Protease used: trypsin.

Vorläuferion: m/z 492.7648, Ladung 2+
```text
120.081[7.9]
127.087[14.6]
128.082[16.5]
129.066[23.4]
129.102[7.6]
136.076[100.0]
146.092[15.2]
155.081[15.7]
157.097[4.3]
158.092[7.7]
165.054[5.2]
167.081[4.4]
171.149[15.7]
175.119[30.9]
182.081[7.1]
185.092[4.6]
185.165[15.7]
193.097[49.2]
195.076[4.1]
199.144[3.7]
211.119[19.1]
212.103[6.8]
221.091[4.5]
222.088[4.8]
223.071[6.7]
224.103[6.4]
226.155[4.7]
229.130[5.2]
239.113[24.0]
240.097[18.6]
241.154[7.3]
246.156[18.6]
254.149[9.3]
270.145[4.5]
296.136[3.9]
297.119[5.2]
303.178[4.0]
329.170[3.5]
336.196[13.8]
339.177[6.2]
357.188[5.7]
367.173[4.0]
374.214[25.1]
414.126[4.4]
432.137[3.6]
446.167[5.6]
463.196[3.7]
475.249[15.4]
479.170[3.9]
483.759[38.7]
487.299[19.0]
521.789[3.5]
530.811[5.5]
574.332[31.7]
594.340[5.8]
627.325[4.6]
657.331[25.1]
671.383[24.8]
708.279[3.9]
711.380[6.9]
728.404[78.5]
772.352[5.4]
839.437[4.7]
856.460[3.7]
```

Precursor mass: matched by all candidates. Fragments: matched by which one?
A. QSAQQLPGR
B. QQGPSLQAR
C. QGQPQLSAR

B, which is QQGPSLQAR.

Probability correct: 99%
Peak annotations: 728.404 (y7) | 483.759 (precursor-H2O²⁺) | 574.332 (y5) | 175.119 (y1) | 374.214 (y3) | 671.383 (y6) | 239.113 (b2-H2O) | 487.299 (y4) | 246.156 (y2) | 240.097 (b2-NH3) | 155.081 (internal-GP) | 127.087 (internal-GP-CO) | 336.196 (y6²⁺) | 158.092 (y1-NH3) | 711.380 (y7-NH3) | 357.188 (y3-NH3) | 297.119 (b3-NH3) | 229.130 (a2) | 839.437 (y8-NH3) | 185.092 (internal-PS) | 167.081 (internal-PS-H2O) | 157.097 (internal-PS-CO) | 296.136 (b3-H2O) | 856.460 (y8)